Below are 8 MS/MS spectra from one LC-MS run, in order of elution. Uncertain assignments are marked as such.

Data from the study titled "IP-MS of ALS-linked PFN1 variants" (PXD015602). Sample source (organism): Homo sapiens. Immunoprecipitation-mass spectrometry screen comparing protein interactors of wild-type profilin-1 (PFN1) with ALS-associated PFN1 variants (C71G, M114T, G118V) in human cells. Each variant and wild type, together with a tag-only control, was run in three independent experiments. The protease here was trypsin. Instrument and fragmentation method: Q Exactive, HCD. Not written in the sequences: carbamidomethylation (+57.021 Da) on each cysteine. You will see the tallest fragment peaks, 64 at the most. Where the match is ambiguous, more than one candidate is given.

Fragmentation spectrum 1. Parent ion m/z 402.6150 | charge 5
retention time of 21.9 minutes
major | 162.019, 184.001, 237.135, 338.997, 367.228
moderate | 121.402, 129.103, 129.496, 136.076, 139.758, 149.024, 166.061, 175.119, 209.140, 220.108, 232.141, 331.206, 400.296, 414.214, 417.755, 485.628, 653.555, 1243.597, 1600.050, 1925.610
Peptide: VHIYHHTGNNTFRVVGR via the M+2 peak (confidence 90%)
Bond coverage: 6 of 16
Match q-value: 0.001
Annotation:
  175.12 y1
  232.14 y2
  331.21 y3
  367.23 y6^2
  417.76 y7^2
  237.14 b2
  209.14 a2
  414.21 internal HIY
  136.08 immonium Y

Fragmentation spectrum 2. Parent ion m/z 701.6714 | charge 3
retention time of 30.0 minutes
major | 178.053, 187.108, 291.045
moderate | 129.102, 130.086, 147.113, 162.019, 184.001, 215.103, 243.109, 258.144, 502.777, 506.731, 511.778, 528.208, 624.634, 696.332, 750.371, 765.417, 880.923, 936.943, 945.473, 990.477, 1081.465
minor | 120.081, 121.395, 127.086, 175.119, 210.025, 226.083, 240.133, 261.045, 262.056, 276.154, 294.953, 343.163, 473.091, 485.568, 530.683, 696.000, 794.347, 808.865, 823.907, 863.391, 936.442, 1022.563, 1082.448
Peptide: DVQNFPAATDEKDKFVEK with a sodium ion in place of a proton (+21.982 Da) (unlocalised) (confidence 40%)
Annotation:
  147.11 y1
  276.15 y2
  765.42 y6
  1022.56 y8
  511.78 y8^2
  750.37 y13^2
  823.91 y14^2
  880.92 y15^2
  215.10 b2
  343.16 b3
  1081.47 b10
  129.10 y1-18
  130.09 y1-17
  258.14 y2-18
  502.78 y8-18^2
  936.44 y16-17^2
  187.11 a2
  696.00 precursor-17^3
  240.13 internal PAA
  120.08 immonium F

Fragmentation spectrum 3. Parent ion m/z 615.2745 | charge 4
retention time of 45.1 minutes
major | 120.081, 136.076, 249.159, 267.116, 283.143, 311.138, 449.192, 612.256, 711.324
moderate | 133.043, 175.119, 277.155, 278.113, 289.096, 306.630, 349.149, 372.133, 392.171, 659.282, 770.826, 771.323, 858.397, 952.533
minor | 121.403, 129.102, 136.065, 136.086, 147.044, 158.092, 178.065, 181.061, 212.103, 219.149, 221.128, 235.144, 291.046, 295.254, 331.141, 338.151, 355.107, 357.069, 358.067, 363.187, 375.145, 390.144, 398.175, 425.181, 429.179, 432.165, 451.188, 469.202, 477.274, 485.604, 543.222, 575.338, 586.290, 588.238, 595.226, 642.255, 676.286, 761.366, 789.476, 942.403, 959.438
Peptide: WYFDVERNSCNNFIYGGCR via the M+1 peak (confidence 80%)
Annotation:
  175.12 y1
  392.17 y3
  449.19 y4
  306.63 y5^2
  158.09 y1-17
  375.15 y3-17
  432.17 y4-17
  595.23 y5-17
  249.16 internal IY-28
  277.16 internal IY
  278.11 internal YGG
  283.14 internal YF-28
  311.14 internal YF
  120.08 immonium F
  133.04 immonium C(cam)
  136.08 immonium Y

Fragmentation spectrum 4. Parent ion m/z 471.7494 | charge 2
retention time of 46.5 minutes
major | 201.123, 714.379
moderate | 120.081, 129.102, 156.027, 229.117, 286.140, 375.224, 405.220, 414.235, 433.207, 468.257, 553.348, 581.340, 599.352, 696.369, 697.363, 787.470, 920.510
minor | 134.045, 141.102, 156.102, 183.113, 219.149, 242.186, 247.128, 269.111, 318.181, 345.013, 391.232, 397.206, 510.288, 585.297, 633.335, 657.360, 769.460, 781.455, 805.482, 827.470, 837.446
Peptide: DIGFIKLD with a sodium ion in place of a proton (+21.982 Da) (unlocalised) (confidence 90%)
Annotation:
  156.03 y1
  269.11 y2
  397.21 y3
  510.29 y4
  657.36 y5
  714.38 y6
  827.47 y7
  414.24 y7^2
  229.12 b2
  286.14 b3
  433.21 b4
  787.47 b7
  696.37 y6-18
  769.46 b7-18
  201.12 a2
  242.19 internal IK
  318.18 internal IGF
  120.08 immonium F

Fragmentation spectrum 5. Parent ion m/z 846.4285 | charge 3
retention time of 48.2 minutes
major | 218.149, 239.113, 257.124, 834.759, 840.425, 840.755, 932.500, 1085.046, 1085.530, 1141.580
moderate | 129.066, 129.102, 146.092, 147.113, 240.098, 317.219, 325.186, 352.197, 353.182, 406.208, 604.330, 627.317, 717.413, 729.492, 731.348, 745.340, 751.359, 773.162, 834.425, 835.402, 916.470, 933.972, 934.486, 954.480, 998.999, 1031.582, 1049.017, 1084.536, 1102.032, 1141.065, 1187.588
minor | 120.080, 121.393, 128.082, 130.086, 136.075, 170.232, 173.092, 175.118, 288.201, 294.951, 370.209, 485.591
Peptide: QQIATEKQDLEAEVSQLTGEVAK with a sodium ion in place of a proton (+21.982 Da) (unlocalised) (confidence 90%)
Annotation:
  147.11 y1
  218.15 y2
  317.22 y3
  604.33 y6
  717.41 y7
  932.50 y9
  627.32 y12^2
  933.97 y17^2
  1049.02 y19^2
  1084.54 y20^2
  257.12 b2
  370.21 b3
  129.10 y1-18
  130.09 y1-17
  239.11 b2-18
  240.10 b2-17
  352.20 b3-18
  353.18 b3-17
  745.34 b13-17^2
  1102.03 b20-18^2
  840.43 precursor-18^3
  840.76 precursor-17^3
  173.09 internal AT
  1085.05 y20^2 isotope

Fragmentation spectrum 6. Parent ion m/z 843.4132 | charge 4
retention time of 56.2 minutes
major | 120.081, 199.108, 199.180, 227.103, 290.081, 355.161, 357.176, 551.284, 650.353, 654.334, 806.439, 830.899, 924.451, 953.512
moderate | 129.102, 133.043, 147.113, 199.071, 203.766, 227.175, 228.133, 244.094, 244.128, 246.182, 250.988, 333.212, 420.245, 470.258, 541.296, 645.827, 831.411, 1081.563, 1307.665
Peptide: ILNELAELKNEYDDLCEPEQFGVVMSSVK via the M+1 peak (confidence 90%)
Bond coverage: 13 of 28
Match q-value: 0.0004
Annotation:
  147.11 y1
  246.18 y2
  333.21 y3
  420.25 y4
  551.28 y5
  650.35 y6
  806.44 y8
  953.51 y9
  1081.56 y10
  541.30 y10^2
  1307.67 y12
  654.33 y12^2
  227.18 b2
  470.26 b4
  830.90 b14^2
  129.10 y1-18
  645.83 y12-17^2
  199.18 a2
  199.11 internal EP-28
  227.10 internal EP
  228.13 internal LN
  244.09 internal NE
  290.08 internal CE
  355.16 internal PEQ
  357.18 internal LNE
  120.08 immonium F
  133.04 immonium C(cam)

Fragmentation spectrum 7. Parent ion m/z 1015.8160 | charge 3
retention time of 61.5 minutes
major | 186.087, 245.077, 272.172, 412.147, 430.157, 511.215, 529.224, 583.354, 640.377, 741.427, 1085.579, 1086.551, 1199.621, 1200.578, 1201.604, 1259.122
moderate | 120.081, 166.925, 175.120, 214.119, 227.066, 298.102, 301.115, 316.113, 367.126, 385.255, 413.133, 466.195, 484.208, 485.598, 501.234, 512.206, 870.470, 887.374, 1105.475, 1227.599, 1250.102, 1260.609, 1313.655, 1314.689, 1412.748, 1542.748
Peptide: EDANVFASAM(+15.99)MHALEVLNSQ(+0.98)ETGPTLPR (confidence 70%); or EDANVFASAMM(+15.99)HALEVLN(+0.98)SQETGPTLPR (confidence 10%); or EDANVFASAM(+15.99)MHALEVLN(+0.98)SQETGPTLPR (confidence 10%)
Annotation for the leading candidate:
  175.12 y1
  272.17 y2
  385.26 y3
  583.35 y5
  640.38 y6
  741.43 y7
  870.47 y8
  1086.55 y10
  1200.58 y11
  1313.66 y12
  1412.75 y13
  1259.12 y23^2
  245.08 b2
  316.11 b3
  430.16 b4
  529.22 b5
  1250.10 y23-18^2
  227.07 b2-18
  298.10 b3-18
  412.15 b4-18
  413.13 b4-17
  511.22 b5-18
  512.21 b5-17
  887.37 b9-18
  186.09 internal AN
  214.12 internal NV
  301.12 internal DAN
  120.08 immonium F

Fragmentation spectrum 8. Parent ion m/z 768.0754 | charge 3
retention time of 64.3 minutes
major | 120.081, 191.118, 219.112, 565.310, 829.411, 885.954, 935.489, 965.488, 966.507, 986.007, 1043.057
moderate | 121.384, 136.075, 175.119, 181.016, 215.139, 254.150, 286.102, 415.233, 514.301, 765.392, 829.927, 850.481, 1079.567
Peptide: AFITVLEMTPVLGTEIINYR and a sodium ion in place of a proton (+21.982 Da), position not fixed by the fragments (confidence 40%)
Annotation:
  175.12 y1
  565.31 y4
  965.49 y8
  829.41 y14^2
  885.95 y15^2
  935.49 y16^2
  986.01 y17^2
  219.11 b2
  415.23 b4-18
  514.30 b5-18
  191.12 a2
  215.14 internal IT
  120.08 immonium F
  136.08 immonium Y